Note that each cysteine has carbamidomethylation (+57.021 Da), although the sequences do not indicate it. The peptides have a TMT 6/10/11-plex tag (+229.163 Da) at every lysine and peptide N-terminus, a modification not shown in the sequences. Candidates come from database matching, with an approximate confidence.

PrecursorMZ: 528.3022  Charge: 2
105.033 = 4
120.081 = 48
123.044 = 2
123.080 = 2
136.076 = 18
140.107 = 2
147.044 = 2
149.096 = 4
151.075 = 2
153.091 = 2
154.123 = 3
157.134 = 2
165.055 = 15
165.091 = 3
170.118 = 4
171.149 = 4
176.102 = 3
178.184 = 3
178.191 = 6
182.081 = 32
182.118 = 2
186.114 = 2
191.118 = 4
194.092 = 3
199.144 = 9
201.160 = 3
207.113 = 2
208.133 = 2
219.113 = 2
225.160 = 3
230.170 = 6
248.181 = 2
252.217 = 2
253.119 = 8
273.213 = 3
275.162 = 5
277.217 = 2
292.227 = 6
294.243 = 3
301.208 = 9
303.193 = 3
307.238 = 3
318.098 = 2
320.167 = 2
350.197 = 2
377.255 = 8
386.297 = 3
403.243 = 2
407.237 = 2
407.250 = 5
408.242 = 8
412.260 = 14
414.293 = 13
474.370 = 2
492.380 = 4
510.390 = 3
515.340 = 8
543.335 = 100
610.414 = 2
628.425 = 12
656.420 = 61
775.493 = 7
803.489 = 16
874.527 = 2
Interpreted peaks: imm(F) at 120.081; imm(Y) at 136.076; y1 at 182.081; internal FA-CO at 191.118; internal FA at 219.113; tag ion at 230.170; y2 at 253.119; a1 at 273.213; b1 at 301.208; a2 at 386.297; b2 at 414.293; a3 at 515.340; b3 at 543.335; a4 at 628.425; b4 at 656.420; a5 at 775.493; b5 at 803.489; b6 at 874.527
Best match: ALEIFAY
Confidence in the match: near certain
Competing matches: n/a
Modifications: only the fixed ones
Chemical formula: C49[13C]4H79N8[15N]O13
Precursor mass error: -0.3 ppm
Bonds covered: 6 of 6
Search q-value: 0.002
Protein match: Heat shock 70 kDa protein 12A (HSPA12A, O43301)
Position in protein: 165-171
Neutral mass: 1054.590 Da
Order not shown by the fragments: none

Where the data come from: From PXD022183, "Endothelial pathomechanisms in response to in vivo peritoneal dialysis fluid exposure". This sample is of Homo sapiens origin. The digest was prepared with trypsin. The measurements used Q Exactive as the mass spectrometer and HCD for fragmentation.